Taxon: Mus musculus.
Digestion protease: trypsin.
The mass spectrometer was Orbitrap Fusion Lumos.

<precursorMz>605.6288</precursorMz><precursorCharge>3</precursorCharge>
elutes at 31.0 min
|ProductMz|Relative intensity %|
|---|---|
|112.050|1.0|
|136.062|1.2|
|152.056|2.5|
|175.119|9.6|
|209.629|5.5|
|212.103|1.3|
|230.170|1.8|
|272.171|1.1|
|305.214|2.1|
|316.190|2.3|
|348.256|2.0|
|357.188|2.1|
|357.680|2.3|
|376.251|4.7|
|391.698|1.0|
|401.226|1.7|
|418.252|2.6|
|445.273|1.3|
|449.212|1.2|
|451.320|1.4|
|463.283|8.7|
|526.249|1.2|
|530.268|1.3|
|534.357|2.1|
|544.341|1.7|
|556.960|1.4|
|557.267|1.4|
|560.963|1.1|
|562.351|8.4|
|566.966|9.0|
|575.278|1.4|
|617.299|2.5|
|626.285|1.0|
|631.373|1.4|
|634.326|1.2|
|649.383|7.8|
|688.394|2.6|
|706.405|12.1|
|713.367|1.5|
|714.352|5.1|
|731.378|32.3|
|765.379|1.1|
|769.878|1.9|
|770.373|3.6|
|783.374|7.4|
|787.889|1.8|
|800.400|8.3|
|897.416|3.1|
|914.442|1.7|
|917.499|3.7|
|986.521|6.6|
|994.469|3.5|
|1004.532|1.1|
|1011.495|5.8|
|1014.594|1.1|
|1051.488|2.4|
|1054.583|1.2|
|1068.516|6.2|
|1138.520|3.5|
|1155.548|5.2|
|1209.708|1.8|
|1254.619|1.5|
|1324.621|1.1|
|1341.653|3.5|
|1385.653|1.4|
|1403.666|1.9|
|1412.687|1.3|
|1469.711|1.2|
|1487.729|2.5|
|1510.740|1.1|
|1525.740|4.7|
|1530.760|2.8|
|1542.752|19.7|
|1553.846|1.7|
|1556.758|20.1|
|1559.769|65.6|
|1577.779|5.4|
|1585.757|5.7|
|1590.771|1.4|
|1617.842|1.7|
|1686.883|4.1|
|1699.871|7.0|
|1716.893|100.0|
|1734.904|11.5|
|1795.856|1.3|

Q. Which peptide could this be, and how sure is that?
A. [+304.2071]-ASVSGPNS[+79.9663]PSESRR
P(correct): 99%

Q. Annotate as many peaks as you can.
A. 175.119 is y1 +R | 418.252 is y3 +SR | 209.629 is y3^2 | 634.326 is y5 +SE | 731.378 is y6 +P | 376.251 is b1 +[+304.2071]-A | 463.283 is b2 +S | 562.351 is b3 +V | 649.383 is b4 +S | 706.405 is b5 +G | 917.499 is b7 +PN | 401.226 is y3-NH3 | 530.268 is y4-NH3 | 617.299 is y5-NH3 | 713.367 is y6-H2O | 714.352 is y6-NH3 | 357.188 is y6-H2O^2 | 357.680 is y6-NH3^2 | 800.400 is y7-H3PO4 | 914.442 is y8-H3PO4 | 1011.495 is y9-H3PO4 | 1068.516 is y10-H3PO4 | 1155.548 is y11-H3PO4 | 1254.619 is y12-H3PO4 | 1341.653 is y13-H3PO4 | 445.273 is b2-H2O | 544.341 is b3-H2O | 631.373 is b4-H2O | 688.394 is b5-H2O | 986.521 is b8-H3PO4 | 348.256 is a1 | 534.357 is a3 | 557.267 is int PSESR | 305.214 is intact tag

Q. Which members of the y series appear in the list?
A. y1, y3, y5 and y6.

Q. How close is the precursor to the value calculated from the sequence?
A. The calculated m/z comes out at 605.6288, for an error of +0.1 ppm.

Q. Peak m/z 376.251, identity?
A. The peak at m/z 376.251 is the ion b1, which here means the first residue (A), charge 1+.

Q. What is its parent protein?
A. Probable E3 ubiquitin-protein ligase MID2 (Mid2, Q9QUS6), residues 109 to 122.